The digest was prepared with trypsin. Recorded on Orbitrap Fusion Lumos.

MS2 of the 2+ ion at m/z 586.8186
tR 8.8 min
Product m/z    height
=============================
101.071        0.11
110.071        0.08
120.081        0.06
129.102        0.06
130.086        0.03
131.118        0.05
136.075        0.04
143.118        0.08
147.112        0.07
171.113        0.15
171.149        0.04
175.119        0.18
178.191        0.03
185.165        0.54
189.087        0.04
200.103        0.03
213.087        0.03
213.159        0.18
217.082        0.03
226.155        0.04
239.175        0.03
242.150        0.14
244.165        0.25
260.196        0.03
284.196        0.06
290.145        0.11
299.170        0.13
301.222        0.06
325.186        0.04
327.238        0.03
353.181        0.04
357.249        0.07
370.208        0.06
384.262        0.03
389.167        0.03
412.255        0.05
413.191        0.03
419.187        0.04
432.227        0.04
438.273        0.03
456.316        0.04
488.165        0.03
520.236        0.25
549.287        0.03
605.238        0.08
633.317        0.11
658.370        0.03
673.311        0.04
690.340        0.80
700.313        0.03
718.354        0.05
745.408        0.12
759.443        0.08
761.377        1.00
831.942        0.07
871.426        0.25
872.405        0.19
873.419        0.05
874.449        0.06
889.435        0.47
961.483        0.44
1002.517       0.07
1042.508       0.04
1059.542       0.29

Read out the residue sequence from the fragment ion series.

Precursor (2+) at m/z 586.8186: neutral mass 1171.623 Da.

y ladder, read from the C-terminal end, beginning with water plus a proton (19.018):
y1 175.119: +156.101 = R
y2 290.145: +115.026 = D
y3 419.187: +129.042 = E
y4 520.236: +101.049 = T
y5 633.317: +113.081 = L/I
y6 690.340: +57.023 = G
y7 761.377: +71.037 = A
y8 889.435: +128.058 = Q
y9 1002.517: +113.082 = L/I
y10 1059.542: +57.025 = G
The last y ion falls 113.09 short of MH+, which corresponds to L/I

b series, reading in from the N-terminus, initial value a proton (1.007):
b2 171.113: +170.106 = maybe A + V, or G + L/I; order not shown
b3 284.196: +113.083 = L/I
b4 412.255: +128.059 = Q

matched_peptide = LGLQAGLTEDR; calculated_mass = 1171.620 Da. These steps cannot tell L from I.

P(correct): 99%
Peak assignments: 101.07 [imm. Q]; 143.12 [a2]; 171.11 [b2]; 175.12 [y1]; 200.10 [internal QA]; 242.15 [internal LQ]; 284.20 [b3]; 290.15 [y2]; 299.17 [internal GLQ]; 370.21 [internal GLQA]; 384.26 [a4]; 412.26 [b4]; 419.19 [y3]; 520.24 [y4]; 633.32 [y5]; 673.31 [y6-17]; 690.34 [y6]; 761.38 [y7]; 871.43 [y8-18]; 872.41 [y8-17]; 889.44 [y8]; 1002.52 [y9]; 1042.51 [y10-17]; 1059.54 [y10]